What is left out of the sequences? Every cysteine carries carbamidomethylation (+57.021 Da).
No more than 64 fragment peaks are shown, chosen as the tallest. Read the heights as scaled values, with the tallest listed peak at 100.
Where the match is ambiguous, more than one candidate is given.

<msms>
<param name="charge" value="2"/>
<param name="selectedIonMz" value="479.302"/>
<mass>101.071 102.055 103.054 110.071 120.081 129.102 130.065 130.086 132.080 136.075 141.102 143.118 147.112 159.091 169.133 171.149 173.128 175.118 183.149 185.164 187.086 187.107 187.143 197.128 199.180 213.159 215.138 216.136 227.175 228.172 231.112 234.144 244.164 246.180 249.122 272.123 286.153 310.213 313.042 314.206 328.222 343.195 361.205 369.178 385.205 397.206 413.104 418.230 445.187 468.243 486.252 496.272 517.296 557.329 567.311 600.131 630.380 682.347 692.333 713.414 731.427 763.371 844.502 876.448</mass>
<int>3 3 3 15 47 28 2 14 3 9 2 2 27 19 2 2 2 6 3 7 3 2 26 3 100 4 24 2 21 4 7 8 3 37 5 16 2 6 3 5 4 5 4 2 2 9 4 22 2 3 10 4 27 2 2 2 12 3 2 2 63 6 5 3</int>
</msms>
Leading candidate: LITLVGDVK
Conf.: near certain
Molecular formula: C44H80N10O13
Share of listed intensity explained: 68%
Backbone bonds with an ion: 7 of 8
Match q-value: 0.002
Source protein: Ribose-phosphate pyrophosphokinase 1 (DASC09_026710, A0AAV5QL11)
Location: 352-360
Observed mass: 956.589 Da
Order not fixed by the main ion series: none
Labelled peaks: [(199.180, "a2"), (731.427, "y7"), (246.180, "y2"), (129.102, "y1-H2O"), (147.112, "y1"), (517.296, "y5"), (187.143, "IT-CO internal"), (215.138, "IT internal"), (418.230, "y4"), (227.175, "b2"), (272.123, "VGD internal"), (130.086, "y1-NH3"), (630.380, "y6"), (185.164, "LV-CO internal"), (310.213, "b3-H2O"), (343.195, "y3-H2O"), (314.206, "TLV internal"), (213.159, "LV internal"), (361.205, "y3"), (228.172, "y2-H2O"), (328.222, "b3"), (197.128, "IT-H2O internal"), (385.205, "LVGD internal"), (713.414, "y7-H2O")]

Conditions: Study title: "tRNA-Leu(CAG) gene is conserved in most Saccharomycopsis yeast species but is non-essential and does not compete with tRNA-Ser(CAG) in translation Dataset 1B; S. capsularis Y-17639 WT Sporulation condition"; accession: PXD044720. The specimen is from Saccharomycopsis capsularis. Experimental condition: strain: Y-17639; genotype: wild type; material: cells; medium: YM agar; time: 24 days; condition: sporulation. The digestion used trypsin. Acquisition instrument: Q Exactive. The peak lists were processed by MaxQuant, which moves fragments of known charge to their 1+ m/z.